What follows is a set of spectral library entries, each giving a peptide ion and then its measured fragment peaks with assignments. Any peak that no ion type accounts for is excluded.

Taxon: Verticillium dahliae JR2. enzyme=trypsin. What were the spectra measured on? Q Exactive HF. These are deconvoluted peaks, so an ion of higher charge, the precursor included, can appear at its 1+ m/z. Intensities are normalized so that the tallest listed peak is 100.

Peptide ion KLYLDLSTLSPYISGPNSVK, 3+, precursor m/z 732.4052
    201.12; 19.7 (int(LS))
    212.10; 9.7 (int(PN))
    233.13; 56.8 (int(PY-CO))
    261.12; 43.2 (int(PY))
    277.16; 10.2 (int(LY))
    544.31; 11.6 (y5)
    601.33; 57.3 (y6)
    633.37; 12.1 (b5)
    688.36; 100.0 (y7)
    746.44; 17.1 (b6)
    801.45; 60.3 (y8)
    916.51; 15.9 (b8-H2O)
    934.52; 20.4 (b8)
    964.51; 35.0 (y9)
    1047.60; 9.4 (b9)
    1061.57; 76.2 (y10)
    1134.65; 11.3 (b10)
Probability correct: 99%

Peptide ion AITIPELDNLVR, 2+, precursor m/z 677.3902
    102.06; 1.4 (imm(E))
    157.13; 14.7 (a2)
    175.12; 5.0 (y1)
    185.13; 16.7 (b2)
    187.14; 7.9 (int(IT-CO))
    197.13; 2.1 (int(IT-H2O))
    199.11; 1.8 (int(PE-CO))
    215.14; 2.5 (int(IT))
    227.10; 3.0 (int(PE))
    268.17; 33.3 (b3-H2O)
    286.18; 20.6 (b3)
    381.25; 3.9 (b4-H2O)
    455.21; 1.3 (int(PELD))
    501.32; 10.3 (y4)
    616.34; 2.3 (y5)
    729.43; 8.3 (y6)
    858.47; 4.7 (y7)
    938.49; 2.3 (y8-NH3)
    955.52; 100.0 (y8)
    1068.61; 2.9 (y9)
    1169.66; 8.2 (y10)
Probability correct: 99%

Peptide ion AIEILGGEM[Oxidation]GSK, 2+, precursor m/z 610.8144
    86.10; 87.9 (imm(L/I))
    102.06; 19.4 (imm(E))
    129.10; 32.0 (y1-H2O)
    130.09; 6.8 (y1-NH3)
    147.11; 18.0 (y1)
    157.13; 100.0 (a2)
    185.13; 90.5 (b2)
    314.17; 87.0 (b3)
    374.20; 11.5 (y4-CH4SO)
    427.26; 17.5 (b4)
    438.20; 9.0 (y4)
    454.23; 6.5 (y9++)
    560.27; 5.9 (y6-CH4SO)
    617.29; 59.0 (y7-CH4SO)
    624.26; 11.2 (y6)
    681.29; 99.7 (y7)
    730.37; 55.6 (y8-CH4SO)
    794.37; 52.5 (y8)
    907.45; 19.1 (y9)
    972.50; 16.6 (y10-CH4SO)
    1036.50; 16.9 (y10)
Probability correct: 99%

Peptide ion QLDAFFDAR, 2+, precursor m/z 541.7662
    84.05; 10.0 (imm(Q-NH3))
    86.10; 28.3 (imm(L/I))
    88.04; 2.5 (imm(D))
    101.07; 11.9 (a1)
    112.09; 2.5 (imm(R-NH3))
    120.08; 53.3 (imm(F))
    158.09; 6.3 (y1-NH3)
    159.08; 2.2 (int(DA-CO))
    175.12; 22.1 (y1)
    187.07; 2.5 (int(DA))
    214.16; 24.4 (a2)
    224.14; 9.8 (b2-H2O)
    225.12; 19.4 (b2-NH3)
    242.15; 2.9 (b2)
    246.16; 100.0 (y2)
    339.17; 11.2 (b3-H2O)
    340.15; 36.5 (b3-NH3)
    361.18; 13.7 (y3)
    411.19; 8.1 (b4-NH3)
    491.23; 2.4 (y4-NH3)
    508.25; 36.0 (y4)
    532.76; 7.6 (p-H2O++)
    655.32; 35.5 (y5)
    726.36; 24.1 (y6)
    819.37; 9.5 (b7-H2O)
    841.38; 48.0 (y7)
Probability correct: 99%

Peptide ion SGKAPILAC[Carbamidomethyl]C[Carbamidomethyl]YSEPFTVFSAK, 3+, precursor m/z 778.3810
    183.15; 6.0 (int(PI-CO))
    186.12; 2.5 (int(GK))
    211.14; 5.8 (int(PI))
    217.13; 5.8 (int(PF-CO))
    218.15; 3.1 (y2)
    232.08; 2.5 (int(AC[Carbamidomethyl]))
    245.13; 4.5 (int(PF))
    273.16; 4.6 (b3)
    282.18; 1.6 (int(API))
    305.18; 8.1 (y3)
    321.07; 7.8 (int(C[Carbamidomethyl]C[Carbamidomethyl]))
    324.23; 4.4 (int(PIL))
    326.18; 3.1 (b4-H2O)
    328.17; 8.1 (int(PFT-H2O))
    344.19; 14.3 (b4)
    346.18; 7.8 (int(PFT))
    369.73; 3.8 (b8++)
    392.10; 2.7 (int(AC[Carbamidomethyl]C[Carbamidomethyl]))
    395.27; 5.5 (int(APIL))
    439.74; 1.4 (y8-H2O++)
    445.24; 3.6 (int(PFTV))
    452.25; 24.4 (y4)
    484.13; 3.6 (int(C[Carbamidomethyl]C[Carbamidomethyl]Y))
    526.33; 3.0 (a6)
    551.32; 9.5 (y5)
    554.33; 19.6 (b6)
    652.37; 14.9 (y6)
    667.41; 23.2 (b7)
    738.45; 18.3 (b8)
    799.44; 10.2 (y7)
    896.49; 100.0 (y8)
    1007.51; 3.4 (y9-H2O)
    1025.53; 8.7 (y9)
    1058.50; 5.7 (b10)
    1112.56; 37.7 (y10)
    1275.62; 17.0 (y11)
    1435.65; 9.4 (y12)
    1437.64; 3.6 (b13)
Probability correct: 99%

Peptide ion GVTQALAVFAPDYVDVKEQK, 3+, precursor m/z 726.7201
    157.10; 6.0 (b2)
    157.13; 3.3 (int(AL-CO))
    169.10; 2.8 (int(AP))
    171.11; 4.7 (int(AV))
    185.09; 2.2 (int(PD-CO))
    185.13; 10.6 (int(AL))
    191.12; 3.1 (int(FA-CO))
    200.10; 2.5 (int(QA))
    201.12; 3.0 (int(VT))
    212.10; 3.0 (int(TQ-H2O))
    213.09; 9.1 (int(PD))
    219.11; 3.0 (int(FA))
    219.15; 4.7 (int(VF-CO))
    230.11; 17.6 (int(TQ))
    240.13; 5.2 (b3-H2O)
    247.14; 7.7 (int(VF))
    258.14; 7.1 (b3)
    275.17; 3.6 (y2)
    284.13; 2.8 (int(APD))
    284.20; 4.2 (int(LAV))
    301.15; 11.6 (int(TQA))
    313.19; 2.3 (int(QAL))
    318.18; 16.6 (int(AVF))
    355.24; 3.9 (int(ALAV))
    376.15; 7.0 (int(PDY))
    386.20; 4.2 (b4)
    389.22; 5.0 (int(AVFA))
    404.22; 2.7 (y3)
    429.25; 2.2 (a5)
    439.23; 2.9 (b5-H2O)
    440.22; 3.5 (b5-NH3)
    457.24; 3.0 (b5)
    475.22; 3.1 (int(PDYV))
    532.31; 11.2 (y4)
    590.24; 9.4 (int(PDYVD))
    623.35; 2.8 (b7-H2O)
    631.38; 11.9 (y5)
    641.36; 2.2 (b7)
    722.42; 2.2 (b8-H2O)
    746.41; 15.9 (y6)
    845.47; 11.0 (y7)
    1008.53; 14.5 (y8)
    1123.56; 11.8 (y9)
    1202.60; 4.7 (y10-H2O)
    1220.62; 100.0 (y10)
    1291.65; 16.6 (y11)
    1438.73; 9.2 (y12)
Probability correct: 99%